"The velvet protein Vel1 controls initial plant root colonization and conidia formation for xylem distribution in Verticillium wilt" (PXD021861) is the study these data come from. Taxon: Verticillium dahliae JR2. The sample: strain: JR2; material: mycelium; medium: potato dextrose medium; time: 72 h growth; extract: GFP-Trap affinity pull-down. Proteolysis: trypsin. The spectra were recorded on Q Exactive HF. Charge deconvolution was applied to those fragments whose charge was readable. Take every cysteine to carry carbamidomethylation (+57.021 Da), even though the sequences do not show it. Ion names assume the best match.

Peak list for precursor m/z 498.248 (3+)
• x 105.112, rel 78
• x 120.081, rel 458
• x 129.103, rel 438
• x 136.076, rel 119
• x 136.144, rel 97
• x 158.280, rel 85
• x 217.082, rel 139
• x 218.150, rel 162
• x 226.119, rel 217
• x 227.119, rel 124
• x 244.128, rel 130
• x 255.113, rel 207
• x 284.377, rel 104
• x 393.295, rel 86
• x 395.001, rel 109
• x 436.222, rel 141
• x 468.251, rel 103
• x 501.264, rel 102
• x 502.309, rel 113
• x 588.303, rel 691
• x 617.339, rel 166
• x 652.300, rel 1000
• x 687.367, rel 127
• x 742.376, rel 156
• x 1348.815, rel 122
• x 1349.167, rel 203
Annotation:
129.10: y1-H2O
218.15: y2
226.12: b2-H2O
244.13: b2
436.22: y4
468.25: b4-H2O
588.30: y6-CH4SO
652.30: y6
687.37: y7-CH4SO
742.38: b6
Matches:
#1 DKIEQQVSEAM[Oxidation]AK - 0.90
Modified residues: oxidation on M11
Chemical formula: C61H105N17O24S
Calculated monoisotopic mass: 1491.7239 Da
Matched intensity: 58%
Cleavages seen: 5 of 12
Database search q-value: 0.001